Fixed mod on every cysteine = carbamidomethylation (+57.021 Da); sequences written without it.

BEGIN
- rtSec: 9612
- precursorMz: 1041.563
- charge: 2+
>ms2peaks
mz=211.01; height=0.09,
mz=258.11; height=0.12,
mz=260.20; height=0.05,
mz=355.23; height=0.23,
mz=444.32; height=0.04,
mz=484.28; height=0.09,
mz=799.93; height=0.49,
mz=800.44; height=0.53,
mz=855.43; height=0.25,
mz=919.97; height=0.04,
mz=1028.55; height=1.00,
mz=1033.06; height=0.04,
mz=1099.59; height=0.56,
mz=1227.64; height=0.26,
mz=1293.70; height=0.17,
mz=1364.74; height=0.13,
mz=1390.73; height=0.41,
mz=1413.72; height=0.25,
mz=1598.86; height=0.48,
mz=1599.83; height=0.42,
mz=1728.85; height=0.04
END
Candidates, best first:
1. ILQEPHASLTEQYQALLK: 0.90
Mods: none | Calculated monoisotopic mass: 2081.1157 Da | Share of listed intensity explained: 45% | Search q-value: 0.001 | Organism: Pseudomonas putida
Ion assignments: 260.20 -> y2+; 355.23 -> b3+; 444.32 -> y4+; 484.28 -> b4+; 799.93 -> y14++; 800.44 -> y14++ M+1; 855.43 -> b15++; 919.97 -> y16-NH3++; 1033.06 -> prec-NH3++; 1293.70 -> y11+; 1364.74 -> y12+; 1598.86 -> y14+

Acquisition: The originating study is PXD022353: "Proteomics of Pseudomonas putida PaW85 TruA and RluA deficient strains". Origin (species): Pseudomonas putida KT2440. For digestion, trypsin was used. Instrument | LTQ Orbitrap XL.